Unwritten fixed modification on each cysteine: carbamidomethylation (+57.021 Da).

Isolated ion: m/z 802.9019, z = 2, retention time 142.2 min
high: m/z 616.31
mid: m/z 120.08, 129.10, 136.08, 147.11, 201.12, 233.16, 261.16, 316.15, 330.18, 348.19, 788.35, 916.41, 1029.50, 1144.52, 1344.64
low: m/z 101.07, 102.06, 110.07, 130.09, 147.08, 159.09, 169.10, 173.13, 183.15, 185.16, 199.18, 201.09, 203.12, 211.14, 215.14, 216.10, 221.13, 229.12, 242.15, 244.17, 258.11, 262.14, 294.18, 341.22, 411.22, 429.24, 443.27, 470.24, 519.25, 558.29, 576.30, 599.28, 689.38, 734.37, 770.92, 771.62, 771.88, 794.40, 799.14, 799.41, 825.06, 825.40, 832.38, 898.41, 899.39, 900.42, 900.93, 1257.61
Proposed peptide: FLSLDLQGDPRESQ
Estimated confidence: 99%
Modified residues: none | Calculated monoisotopic mass: 1603.7842 Da | Mass error: +3.1 ppm | Share of listed intensity explained: 77% | Source protein: Liver carboxylesterase 1 (CES1, P23141) | Observed mass: 1603.789 Da | Residues whose order the peaks leave open: F1-L2, G8-D9, R11-S13
What each peak is: 101.07 imm(Q) | 102.06 imm(E) | 120.08 imm(F) | 147.08 y1 | 173.13 internal LS-CO | 201.12 internal LS | 216.10 y2-H2O | 229.12 internal LD | 233.16 a2 | 242.15 internal LQ | 261.16 b2 | 316.15 internal SLD | 330.18 b3-H2O | 348.19 b3 | 429.24 internal LSLD | 443.27 b4-H2O | 519.25 y4 | 558.29 b5-H2O | 576.30 b5 | 599.28 y5-NH3 | 616.31 y5 | 689.38 b6 | 788.35 y7 | 898.41 y8-H2O | 899.39 y8-NH3 | 916.41 y8 | 1029.50 y9 | 1144.52 y10 | 1257.61 y11 | 1344.64 y12

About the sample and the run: The sample was obtained from Homo sapiens. Recorded for this sample: method: Q Exactive, LC-MS/MS. Which fragmentation method? HCD.